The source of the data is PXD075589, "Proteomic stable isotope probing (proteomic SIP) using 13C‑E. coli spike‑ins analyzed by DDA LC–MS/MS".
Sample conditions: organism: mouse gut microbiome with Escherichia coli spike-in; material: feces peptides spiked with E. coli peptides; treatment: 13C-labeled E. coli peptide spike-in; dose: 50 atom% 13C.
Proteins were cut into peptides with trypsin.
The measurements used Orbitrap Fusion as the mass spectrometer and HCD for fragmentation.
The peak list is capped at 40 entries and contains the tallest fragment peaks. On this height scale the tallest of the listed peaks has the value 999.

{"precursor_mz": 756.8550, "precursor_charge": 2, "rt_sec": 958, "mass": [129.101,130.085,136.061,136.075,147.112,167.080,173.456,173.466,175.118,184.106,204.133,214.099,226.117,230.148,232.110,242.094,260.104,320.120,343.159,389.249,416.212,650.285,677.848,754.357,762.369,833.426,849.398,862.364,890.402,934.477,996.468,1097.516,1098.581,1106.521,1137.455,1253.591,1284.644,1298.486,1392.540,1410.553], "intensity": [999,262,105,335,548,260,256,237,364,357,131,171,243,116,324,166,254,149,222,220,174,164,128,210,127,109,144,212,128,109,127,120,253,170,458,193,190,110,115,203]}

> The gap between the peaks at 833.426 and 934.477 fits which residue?
gap=101.051; residue=threonine (T); residue mass=101.048

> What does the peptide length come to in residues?
It contains 13 residues.

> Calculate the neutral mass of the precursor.
That works out to 1511.695 Da: (m/z − 1.00728) × 2.

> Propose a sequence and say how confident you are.
QMFGDTDETVNKK - confident, 99%

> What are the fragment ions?
y1-H2O = 129.101, y1-NH3 = 130.085, y1 = 147.112, a2 = 232.110, b2-H2O = 242.094, b2 = 260.104, int. FGD = 320.120, y3 = 389.249, y7 = 833.426, y8 = 934.477, y10 = 1106.521, y11 = 1253.591